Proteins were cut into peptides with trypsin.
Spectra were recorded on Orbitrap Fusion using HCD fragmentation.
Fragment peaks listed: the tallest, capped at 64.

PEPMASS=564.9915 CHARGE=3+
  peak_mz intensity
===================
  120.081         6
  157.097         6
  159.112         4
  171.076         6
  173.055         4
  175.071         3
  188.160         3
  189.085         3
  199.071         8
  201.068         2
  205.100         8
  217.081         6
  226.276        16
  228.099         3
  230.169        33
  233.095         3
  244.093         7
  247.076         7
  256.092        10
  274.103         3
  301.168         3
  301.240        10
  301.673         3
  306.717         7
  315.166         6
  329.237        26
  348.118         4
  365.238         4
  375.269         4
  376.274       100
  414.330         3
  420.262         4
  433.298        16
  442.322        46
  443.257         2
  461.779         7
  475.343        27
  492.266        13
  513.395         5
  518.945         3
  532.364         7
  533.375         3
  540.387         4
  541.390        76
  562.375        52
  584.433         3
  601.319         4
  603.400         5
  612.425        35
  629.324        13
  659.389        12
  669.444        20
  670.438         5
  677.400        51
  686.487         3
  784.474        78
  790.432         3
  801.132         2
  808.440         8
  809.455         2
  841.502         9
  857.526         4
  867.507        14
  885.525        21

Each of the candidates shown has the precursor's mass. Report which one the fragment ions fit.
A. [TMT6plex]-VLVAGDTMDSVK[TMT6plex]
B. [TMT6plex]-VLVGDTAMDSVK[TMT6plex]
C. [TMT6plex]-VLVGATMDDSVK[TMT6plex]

A fits best. The counts of b and y ions that match are 12 for A, 9 for B and 8 for C.

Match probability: 99%
Annotated peaks: int. GD = 173.055, int. DT-CO = 189.085, int. DT-H2O = 199.071, int. TM-CO = 205.100, int. DT = 217.081, cleaved tag = 230.169, int. TM = 233.095, int. AGD = 244.093, int. MD = 247.076, int. GDT-H2O = 256.092, int. GDT = 274.103, a1 = 301.240, b1 = 329.237, y1 = 376.274, a2 = 414.330, b2 = 442.322, y2 = 475.343, a3 = 513.395, b3 = 541.390, y3 = 562.375, a4 = 584.433, b4 = 612.425, y4-H2O = 659.389, b5 = 669.444, y4 = 677.400, b6 = 784.474, y5-H2O = 790.432, y5 = 808.440, a7 = 857.526, b7-H2O = 867.507, b7 = 885.525